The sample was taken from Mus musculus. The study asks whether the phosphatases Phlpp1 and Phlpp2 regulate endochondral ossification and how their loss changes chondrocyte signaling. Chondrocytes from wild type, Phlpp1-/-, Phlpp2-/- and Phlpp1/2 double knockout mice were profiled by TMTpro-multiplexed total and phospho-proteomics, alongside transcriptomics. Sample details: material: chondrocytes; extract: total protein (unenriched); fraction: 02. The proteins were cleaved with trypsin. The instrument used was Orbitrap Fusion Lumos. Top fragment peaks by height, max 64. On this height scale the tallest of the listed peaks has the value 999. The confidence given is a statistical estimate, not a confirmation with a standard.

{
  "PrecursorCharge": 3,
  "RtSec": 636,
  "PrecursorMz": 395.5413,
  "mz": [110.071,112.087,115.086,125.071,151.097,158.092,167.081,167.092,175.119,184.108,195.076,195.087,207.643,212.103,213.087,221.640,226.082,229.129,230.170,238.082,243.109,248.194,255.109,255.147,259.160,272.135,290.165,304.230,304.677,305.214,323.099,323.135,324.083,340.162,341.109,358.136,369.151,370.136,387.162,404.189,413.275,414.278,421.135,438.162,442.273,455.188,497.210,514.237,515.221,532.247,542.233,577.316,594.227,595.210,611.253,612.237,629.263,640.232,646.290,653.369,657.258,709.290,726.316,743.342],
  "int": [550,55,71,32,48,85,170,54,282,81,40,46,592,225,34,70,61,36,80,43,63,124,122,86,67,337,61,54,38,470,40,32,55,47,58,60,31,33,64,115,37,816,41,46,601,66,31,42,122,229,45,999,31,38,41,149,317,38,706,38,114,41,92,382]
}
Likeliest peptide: (tmtpro)-HPNQDNR
Match probability: 99%
Molecular formula: C42[13C]7H78N16[15N]2O16; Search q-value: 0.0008; Measured neutral mass: 1183.602 Da
Labelled peaks: 110.071 (immonium H), 112.087 (immonium R-NH3), 158.092 (y1-NH3), 175.119 (y1), 184.108 (internal PN-CO), 212.103 (internal PN), 221.640 (b1++), 243.109 (internal NQ), 272.135 (y2-NH3), 305.214 (tag ion), 340.162 (internal PNQ), 358.136 (internal NQD), 387.162 (y3-NH3), 404.189 (y3), 414.278 (a1), 442.273 (b1), 455.188 (internal PNQD), 514.237 (y4-H2O), 515.221 (y4-NH3), 532.247 (y4), 629.263 (y5-NH3), 646.290 (y5), 653.369 (b3), 726.316 (y6-NH3), 743.342 (y6)